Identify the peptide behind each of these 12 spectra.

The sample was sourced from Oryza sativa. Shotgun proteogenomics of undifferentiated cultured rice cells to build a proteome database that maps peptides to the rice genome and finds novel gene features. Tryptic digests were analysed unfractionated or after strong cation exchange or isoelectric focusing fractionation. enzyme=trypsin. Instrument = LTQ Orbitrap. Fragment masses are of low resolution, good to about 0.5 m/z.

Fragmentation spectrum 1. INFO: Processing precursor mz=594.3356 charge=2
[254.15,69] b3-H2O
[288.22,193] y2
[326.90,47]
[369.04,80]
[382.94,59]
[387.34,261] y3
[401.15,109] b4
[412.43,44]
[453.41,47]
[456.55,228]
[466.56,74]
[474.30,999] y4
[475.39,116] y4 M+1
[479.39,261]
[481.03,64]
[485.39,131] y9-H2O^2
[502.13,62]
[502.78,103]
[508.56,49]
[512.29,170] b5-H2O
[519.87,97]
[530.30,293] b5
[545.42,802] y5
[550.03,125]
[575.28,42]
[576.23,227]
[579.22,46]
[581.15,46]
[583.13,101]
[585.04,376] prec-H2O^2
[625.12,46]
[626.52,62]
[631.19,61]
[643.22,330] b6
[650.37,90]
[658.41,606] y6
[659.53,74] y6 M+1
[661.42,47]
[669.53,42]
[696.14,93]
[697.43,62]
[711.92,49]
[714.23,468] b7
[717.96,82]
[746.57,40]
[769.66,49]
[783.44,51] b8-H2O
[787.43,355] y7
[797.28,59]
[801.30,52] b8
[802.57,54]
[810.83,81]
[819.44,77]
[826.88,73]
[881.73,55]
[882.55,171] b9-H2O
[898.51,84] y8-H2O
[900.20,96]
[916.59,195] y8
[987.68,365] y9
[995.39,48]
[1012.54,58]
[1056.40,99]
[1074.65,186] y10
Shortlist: {"ISAEELASVLR": "very high, 99%"}
Molecular formula: C51H90N14O18
Matched intensity: 67%
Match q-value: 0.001

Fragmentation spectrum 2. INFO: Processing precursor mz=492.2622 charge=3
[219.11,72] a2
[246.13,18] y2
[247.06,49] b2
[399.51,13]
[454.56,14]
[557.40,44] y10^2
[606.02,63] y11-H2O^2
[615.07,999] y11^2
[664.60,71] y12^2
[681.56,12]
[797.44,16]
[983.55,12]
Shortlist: {"FVDLTMAHKGEVK": "high, 90%"}
Molecular formula: C66H107N17O19S
Matched intensity: 95%
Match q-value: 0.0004

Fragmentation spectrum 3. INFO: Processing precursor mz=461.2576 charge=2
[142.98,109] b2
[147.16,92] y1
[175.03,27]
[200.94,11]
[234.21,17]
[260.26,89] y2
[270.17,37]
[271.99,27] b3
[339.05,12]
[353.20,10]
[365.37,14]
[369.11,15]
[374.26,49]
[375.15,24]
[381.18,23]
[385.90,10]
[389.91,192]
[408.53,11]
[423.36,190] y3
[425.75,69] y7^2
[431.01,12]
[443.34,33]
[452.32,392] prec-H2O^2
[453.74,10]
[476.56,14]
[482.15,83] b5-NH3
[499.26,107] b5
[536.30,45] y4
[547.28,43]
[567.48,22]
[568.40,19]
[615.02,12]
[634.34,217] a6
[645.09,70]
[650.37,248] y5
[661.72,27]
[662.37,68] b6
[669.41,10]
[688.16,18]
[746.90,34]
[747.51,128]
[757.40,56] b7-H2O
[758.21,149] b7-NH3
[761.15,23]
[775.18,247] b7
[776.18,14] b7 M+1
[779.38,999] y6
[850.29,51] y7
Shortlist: {"AAENIYIK": "very high, 99%"}
Molecular formula: C42H68N10O13
Matched intensity: 78%
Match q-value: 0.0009

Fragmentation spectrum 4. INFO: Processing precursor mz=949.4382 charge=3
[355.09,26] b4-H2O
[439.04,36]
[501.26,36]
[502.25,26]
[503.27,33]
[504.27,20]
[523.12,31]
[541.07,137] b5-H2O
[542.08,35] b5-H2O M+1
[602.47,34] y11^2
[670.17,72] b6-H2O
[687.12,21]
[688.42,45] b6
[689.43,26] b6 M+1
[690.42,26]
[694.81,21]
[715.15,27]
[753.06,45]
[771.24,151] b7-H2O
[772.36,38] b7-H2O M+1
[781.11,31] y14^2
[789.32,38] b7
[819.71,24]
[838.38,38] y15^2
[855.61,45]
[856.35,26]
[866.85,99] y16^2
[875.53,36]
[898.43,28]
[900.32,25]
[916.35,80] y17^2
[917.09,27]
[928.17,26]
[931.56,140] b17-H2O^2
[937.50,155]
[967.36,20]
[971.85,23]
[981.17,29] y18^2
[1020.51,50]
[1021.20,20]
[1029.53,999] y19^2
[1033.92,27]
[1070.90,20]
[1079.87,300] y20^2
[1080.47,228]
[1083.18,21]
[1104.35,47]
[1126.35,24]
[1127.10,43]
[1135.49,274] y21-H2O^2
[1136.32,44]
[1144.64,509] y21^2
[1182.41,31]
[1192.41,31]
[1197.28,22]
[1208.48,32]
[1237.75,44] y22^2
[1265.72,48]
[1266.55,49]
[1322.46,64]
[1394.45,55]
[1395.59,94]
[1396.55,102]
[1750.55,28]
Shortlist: {"EGEGWETPEVGDEVEVHYTGTLLDGK": "very high, 99%"}
Molecular formula: C124H184N30O47
Matched intensity: 63%
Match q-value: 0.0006

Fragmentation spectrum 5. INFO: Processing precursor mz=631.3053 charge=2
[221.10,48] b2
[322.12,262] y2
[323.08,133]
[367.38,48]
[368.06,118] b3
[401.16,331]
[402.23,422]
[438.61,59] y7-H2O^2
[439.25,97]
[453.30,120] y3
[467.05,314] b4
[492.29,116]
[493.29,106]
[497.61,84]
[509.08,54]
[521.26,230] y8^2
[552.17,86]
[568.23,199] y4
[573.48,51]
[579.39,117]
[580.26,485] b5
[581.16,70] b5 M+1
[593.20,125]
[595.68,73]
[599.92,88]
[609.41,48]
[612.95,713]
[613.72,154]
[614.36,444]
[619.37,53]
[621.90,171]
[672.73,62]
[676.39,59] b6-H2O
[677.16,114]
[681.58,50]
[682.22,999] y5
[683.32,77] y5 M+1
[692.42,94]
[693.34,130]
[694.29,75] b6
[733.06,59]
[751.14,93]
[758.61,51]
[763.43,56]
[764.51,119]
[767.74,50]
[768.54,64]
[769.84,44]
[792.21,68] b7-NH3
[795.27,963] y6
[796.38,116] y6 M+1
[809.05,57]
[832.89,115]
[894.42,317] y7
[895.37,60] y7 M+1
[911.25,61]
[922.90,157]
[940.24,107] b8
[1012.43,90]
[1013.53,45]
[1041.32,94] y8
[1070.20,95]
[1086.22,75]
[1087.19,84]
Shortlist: {"GYFVLNDMFR": "very high, 99%"}
Molecular formula: C59H84N14O15S
Matched intensity: 48%
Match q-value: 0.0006

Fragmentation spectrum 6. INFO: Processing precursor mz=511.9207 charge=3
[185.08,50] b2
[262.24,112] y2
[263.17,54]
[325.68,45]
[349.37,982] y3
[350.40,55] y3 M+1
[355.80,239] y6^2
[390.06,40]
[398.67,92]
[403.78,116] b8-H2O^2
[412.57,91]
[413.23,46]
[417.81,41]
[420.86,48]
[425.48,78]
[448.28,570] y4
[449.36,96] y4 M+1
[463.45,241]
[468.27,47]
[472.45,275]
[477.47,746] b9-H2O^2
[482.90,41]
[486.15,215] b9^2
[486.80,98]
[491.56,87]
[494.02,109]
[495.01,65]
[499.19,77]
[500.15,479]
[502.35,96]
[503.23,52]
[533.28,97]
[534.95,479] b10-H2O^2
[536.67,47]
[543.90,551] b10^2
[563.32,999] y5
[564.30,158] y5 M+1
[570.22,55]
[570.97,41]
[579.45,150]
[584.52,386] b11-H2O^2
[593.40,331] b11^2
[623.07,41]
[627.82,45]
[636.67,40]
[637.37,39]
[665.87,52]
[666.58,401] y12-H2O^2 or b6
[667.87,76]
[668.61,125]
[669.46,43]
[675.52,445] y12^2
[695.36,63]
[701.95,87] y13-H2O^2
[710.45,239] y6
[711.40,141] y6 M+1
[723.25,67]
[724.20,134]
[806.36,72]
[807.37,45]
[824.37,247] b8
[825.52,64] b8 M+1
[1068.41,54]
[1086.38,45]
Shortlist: {"LAWHSAGTFDVSSR": "very high, 99%"}
Molecular formula: C68H100N20O21
Matched intensity: 69%
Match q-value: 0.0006
Species: Oryza sativa

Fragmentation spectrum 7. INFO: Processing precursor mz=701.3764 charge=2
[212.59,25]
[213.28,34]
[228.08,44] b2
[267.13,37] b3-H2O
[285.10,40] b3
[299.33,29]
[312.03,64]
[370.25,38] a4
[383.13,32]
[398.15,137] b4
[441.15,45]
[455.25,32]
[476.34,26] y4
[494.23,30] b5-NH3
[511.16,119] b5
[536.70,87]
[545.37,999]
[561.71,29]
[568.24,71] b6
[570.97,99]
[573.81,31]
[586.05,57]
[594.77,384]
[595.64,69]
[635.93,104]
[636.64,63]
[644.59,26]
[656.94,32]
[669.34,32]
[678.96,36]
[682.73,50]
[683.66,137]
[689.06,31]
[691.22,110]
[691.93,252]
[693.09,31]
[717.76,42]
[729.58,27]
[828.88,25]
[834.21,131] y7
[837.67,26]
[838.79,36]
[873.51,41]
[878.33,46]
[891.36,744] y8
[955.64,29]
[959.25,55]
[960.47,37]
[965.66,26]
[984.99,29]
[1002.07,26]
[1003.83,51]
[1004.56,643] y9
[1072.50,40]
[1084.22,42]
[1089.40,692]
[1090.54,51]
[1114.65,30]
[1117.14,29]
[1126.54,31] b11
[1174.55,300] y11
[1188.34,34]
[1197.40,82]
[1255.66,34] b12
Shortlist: {"VQGIIGPC[Carbamidomethyl]TSLEK": "very high, 99%"}
Molecular formula: C60H104N16O20S
Matched intensity: 35%
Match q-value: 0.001

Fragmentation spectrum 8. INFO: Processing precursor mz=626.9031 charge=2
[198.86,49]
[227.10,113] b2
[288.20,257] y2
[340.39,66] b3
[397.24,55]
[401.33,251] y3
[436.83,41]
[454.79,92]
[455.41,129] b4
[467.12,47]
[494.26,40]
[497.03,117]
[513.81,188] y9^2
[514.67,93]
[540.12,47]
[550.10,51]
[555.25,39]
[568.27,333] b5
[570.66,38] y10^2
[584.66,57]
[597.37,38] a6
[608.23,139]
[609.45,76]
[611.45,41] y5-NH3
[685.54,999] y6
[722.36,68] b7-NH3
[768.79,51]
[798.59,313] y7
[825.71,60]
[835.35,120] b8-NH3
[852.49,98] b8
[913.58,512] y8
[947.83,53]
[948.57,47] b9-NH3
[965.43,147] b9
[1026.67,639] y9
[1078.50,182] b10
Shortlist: {"LLLDLGNLILR": "very high, 99%"}
Molecular formula: C58H105N15O15
Matched intensity: 81%
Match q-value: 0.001
Species: Oryza sativa

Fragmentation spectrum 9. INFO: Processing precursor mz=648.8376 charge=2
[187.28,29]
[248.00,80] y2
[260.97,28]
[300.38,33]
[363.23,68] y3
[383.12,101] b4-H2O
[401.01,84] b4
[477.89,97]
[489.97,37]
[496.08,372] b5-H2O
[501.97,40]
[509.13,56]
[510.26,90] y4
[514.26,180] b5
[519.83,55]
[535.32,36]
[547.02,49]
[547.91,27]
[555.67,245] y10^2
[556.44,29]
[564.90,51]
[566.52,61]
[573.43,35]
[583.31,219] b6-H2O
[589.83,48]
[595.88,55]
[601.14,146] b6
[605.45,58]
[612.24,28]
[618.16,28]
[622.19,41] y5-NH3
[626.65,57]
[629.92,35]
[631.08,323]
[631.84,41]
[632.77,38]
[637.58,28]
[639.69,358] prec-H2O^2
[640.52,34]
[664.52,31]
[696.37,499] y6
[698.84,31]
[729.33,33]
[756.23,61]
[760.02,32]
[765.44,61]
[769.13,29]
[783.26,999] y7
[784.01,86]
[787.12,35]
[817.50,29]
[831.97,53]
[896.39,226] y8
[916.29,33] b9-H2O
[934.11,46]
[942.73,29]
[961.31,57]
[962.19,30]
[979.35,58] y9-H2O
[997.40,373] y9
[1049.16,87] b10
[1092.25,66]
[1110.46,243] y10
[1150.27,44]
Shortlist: {"SVLTISGEFDTK": "very high, 99%"}
Molecular formula: C57H93N13O21
Matched intensity: 67%
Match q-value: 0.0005
Species: Oryza sativa

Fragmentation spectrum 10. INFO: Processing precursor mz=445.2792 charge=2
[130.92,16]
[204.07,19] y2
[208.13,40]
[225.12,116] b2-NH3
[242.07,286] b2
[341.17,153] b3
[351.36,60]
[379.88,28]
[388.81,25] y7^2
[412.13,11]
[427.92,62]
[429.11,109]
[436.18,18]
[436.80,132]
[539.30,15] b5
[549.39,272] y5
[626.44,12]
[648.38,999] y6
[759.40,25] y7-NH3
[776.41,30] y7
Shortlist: {"LQVVVFGK": "very high, 99%"}
Molecular formula: C43H72N10O10
Matched intensity: 80%
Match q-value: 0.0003
Species: Oryza sativa

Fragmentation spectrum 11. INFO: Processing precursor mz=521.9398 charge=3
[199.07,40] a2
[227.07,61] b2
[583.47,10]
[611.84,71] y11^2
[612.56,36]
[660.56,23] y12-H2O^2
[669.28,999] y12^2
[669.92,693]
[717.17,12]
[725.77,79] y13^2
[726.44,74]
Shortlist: {"LLDGGAHIYFC[Carbamidomethyl]GLK": "high, 90%"}
Molecular formula: C72H110N18O19S
Matched intensity: 61%
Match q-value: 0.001

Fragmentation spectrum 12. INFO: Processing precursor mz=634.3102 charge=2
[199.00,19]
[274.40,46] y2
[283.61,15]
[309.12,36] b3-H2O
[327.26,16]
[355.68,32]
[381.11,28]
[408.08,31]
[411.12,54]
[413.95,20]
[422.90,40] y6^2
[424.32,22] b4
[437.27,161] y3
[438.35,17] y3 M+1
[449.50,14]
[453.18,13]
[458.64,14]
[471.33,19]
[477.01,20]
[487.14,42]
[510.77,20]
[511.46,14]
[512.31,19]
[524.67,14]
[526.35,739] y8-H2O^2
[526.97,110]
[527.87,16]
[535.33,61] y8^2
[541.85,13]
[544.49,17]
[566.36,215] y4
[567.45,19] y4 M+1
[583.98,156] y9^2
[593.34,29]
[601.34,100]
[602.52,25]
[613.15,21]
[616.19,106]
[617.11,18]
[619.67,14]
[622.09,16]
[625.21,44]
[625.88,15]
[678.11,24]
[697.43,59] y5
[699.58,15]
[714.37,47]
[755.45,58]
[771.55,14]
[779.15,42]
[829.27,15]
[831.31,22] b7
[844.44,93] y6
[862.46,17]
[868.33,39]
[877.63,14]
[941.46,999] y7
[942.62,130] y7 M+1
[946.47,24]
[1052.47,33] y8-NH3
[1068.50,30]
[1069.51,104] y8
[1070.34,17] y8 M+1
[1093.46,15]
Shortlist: {"TPQPFMEYVR": "very high, 99%"}
Molecular formula: C58H86N14O16S
Matched intensity: 70%
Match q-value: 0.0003